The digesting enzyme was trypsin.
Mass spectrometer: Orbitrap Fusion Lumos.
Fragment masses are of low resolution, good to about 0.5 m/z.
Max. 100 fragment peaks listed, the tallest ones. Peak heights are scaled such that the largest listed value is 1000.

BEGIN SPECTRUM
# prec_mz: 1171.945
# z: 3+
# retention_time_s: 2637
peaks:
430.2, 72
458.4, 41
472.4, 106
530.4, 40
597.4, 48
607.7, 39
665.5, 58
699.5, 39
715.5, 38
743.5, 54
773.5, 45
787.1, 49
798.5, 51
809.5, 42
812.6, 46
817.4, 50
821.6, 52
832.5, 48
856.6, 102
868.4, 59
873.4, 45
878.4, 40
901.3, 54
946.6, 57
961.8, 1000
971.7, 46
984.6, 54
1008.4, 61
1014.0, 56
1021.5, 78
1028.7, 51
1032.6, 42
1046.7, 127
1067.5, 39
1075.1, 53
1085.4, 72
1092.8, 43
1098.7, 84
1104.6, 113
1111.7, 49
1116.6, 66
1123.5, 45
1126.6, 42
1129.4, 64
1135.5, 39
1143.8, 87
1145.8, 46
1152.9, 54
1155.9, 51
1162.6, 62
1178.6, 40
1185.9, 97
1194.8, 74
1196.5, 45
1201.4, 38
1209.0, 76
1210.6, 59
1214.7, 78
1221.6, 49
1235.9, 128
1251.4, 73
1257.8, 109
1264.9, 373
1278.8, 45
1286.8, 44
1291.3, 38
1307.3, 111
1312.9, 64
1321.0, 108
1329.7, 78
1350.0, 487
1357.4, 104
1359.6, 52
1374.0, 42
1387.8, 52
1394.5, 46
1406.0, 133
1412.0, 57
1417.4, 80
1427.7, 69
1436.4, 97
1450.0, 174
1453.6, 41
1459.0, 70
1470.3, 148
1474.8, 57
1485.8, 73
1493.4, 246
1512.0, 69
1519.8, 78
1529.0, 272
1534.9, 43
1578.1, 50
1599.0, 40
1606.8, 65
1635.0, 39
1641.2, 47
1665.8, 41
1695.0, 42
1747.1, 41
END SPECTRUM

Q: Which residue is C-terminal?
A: The residue is arginine (R).

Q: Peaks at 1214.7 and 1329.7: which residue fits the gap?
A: A gap of 115.0 fits aspartate (D), residue mass 115.0.

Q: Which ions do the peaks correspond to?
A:
458.4  b5
472.4  y4
798.5  b9-H2O
856.6  y16^2
873.4  b10
961.8  y18^2
1046.7  y31-H2O^3
1143.8  y10
1185.9  y22^2
1214.7  y11
1235.9  y23^2
1264.9  y24^2
1321.0  y25^2
1329.7  y12
1350.0  y26^2
1406.0  y27^2
1450.0  y28^2
1493.4  y29^2
1529.0  y30^2

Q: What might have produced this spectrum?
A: FGPGVASSIGLGTYLGDPIPAVDDASREAIDLALR (prob. 99%)

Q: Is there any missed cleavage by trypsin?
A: 1, C-terminal to R27.